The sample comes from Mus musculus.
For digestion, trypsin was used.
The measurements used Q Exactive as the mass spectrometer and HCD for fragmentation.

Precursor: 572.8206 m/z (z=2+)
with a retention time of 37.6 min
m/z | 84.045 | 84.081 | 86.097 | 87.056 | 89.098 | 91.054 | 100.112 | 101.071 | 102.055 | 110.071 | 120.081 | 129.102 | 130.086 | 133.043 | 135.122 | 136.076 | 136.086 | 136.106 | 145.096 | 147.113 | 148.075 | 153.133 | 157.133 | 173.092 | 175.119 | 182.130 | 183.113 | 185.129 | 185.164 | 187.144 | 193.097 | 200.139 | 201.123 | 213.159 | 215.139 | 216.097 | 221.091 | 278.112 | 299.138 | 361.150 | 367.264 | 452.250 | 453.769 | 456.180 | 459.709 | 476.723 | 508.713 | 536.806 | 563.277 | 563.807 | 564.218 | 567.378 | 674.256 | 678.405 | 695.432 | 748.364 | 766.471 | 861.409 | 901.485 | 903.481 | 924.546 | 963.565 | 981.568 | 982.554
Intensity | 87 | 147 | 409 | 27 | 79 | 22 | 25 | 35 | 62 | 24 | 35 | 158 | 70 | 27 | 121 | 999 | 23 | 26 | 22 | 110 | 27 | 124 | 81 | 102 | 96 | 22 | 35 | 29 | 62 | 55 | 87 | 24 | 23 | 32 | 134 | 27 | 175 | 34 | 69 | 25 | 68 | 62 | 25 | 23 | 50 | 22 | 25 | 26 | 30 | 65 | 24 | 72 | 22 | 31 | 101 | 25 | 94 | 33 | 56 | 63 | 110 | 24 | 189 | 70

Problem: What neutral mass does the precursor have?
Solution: Mass (neutral) 1143.627 Da, computed as (m/z − 1.00728) × 2.

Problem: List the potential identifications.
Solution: YGGTAQSLTLK[Label:13C(6)]
Match probability: 0.99

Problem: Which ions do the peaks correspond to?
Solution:
- Y immonium, 136.076
- L/I immonium, 86.097
- y10, 981.568
- b2, 221.091
- int LT, 215.139
- y1, 153.133
- y1-H2O, 135.122
- y9, 924.546
- int TA, 173.092
- y6, 695.432
- y7, 766.471
- Q-NH3 immonium, 84.045
- a2, 193.097
- y5, 567.378
- y3, 367.264
- parent-H2O++, 563.807
- int LT-CO, 187.144
- Q immonium, 101.071
- int SL-H2O, 183.113
- b3, 278.112
- b9-H2O, 861.409
- y6-NH3, 678.405
- int QS, 216.097
- y1-NH3, 136.106
- b4-H2O, 361.150
- y9-H2O++, 453.769
- y10-H2O, 963.565
- int SL, 201.123
- int TA-CO, 145.096

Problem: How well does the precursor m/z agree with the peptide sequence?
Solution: The computed m/z is 572.8188; the error is therefore +3.1 ppm.

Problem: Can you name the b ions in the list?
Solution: b2 and b3.

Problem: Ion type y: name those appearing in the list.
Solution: y1, y3, y5, y6, y7, y9 and y10.

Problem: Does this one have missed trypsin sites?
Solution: No missed cleavages.